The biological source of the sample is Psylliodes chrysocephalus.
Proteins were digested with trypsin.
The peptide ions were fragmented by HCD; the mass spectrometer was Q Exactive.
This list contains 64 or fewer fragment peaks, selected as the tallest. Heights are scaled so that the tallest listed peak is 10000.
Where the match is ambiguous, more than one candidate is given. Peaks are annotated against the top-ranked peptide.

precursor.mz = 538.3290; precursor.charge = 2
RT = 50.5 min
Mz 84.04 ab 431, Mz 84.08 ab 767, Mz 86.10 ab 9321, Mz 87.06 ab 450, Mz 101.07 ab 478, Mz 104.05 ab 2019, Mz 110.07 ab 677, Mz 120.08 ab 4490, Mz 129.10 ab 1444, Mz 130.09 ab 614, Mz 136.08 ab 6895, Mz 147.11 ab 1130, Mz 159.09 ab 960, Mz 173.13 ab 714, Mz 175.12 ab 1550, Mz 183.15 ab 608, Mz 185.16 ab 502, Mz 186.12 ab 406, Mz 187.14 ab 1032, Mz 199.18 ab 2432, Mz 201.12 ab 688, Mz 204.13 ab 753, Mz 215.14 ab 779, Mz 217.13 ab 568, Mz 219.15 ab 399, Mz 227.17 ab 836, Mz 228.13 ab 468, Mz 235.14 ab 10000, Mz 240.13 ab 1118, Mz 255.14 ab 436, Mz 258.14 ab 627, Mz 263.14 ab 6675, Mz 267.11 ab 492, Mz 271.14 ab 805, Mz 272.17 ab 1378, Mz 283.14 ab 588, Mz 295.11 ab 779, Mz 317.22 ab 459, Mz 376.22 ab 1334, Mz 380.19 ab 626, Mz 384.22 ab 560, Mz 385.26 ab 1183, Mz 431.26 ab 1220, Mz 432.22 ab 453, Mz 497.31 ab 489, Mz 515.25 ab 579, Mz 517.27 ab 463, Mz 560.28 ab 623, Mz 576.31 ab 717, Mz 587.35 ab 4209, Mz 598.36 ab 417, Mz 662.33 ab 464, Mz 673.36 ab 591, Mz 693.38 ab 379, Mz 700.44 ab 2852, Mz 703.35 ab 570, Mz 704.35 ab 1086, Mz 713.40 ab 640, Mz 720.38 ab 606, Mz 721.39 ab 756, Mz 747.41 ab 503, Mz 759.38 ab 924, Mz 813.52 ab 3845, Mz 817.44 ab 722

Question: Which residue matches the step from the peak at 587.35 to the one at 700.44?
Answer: For a gap of 113.09, the match is leucine or isoleucine (L/I), with residue mass 113.08.

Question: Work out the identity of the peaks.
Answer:
m/z 84.08: imm K-17
m/z 86.10: imm L/I
m/z 87.06: imm N
m/z 129.10: y(1)-18
m/z 130.09: y(1)-17
m/z 136.08: imm Y
m/z 147.11: y(1)
m/z 186.12: y(2)-18
m/z 199.18: int II-28
m/z 204.13: y(2)
m/z 227.17: int II
m/z 228.13: int NL
m/z 235.14: a(2)
m/z 263.14: b(2)
m/z 271.14: int GVN
m/z 317.22: y(3)
m/z 376.22: b(3)
m/z 384.22: int IGVN
m/z 431.26: y(4)
m/z 587.35: y(6)
m/z 700.44: y(7)
m/z 813.52: y(8)

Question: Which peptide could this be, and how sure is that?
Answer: YVIIGVNLGK (very high, 99%)